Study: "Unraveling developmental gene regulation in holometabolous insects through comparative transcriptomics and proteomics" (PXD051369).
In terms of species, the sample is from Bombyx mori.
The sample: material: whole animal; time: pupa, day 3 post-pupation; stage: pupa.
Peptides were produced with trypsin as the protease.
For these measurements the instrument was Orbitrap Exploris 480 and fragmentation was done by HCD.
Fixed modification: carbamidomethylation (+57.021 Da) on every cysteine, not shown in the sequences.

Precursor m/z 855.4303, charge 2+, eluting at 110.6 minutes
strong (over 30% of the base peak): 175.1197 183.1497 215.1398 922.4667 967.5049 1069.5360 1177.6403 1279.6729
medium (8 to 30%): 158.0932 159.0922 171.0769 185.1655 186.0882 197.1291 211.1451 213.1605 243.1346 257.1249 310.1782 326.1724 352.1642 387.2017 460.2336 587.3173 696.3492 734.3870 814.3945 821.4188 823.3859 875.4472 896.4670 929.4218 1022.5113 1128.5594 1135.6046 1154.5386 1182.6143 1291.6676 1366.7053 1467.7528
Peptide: ETSTNPIASIFAW[Oxidation]TR
Match confidence: outside chance
Measured neutral mass: 1708.846 Da
Marked peaks: 175.1197 [y(1)], 696.3492 [y(5)], 896.4670 [y(7)], 967.5049 [y(8)], 1177.6403 [y(10)], 814.3945 [b(8)], 158.0932 [y(1)-NH3], 460.2336 [y(3)-H2O], 159.0922 [W immonium]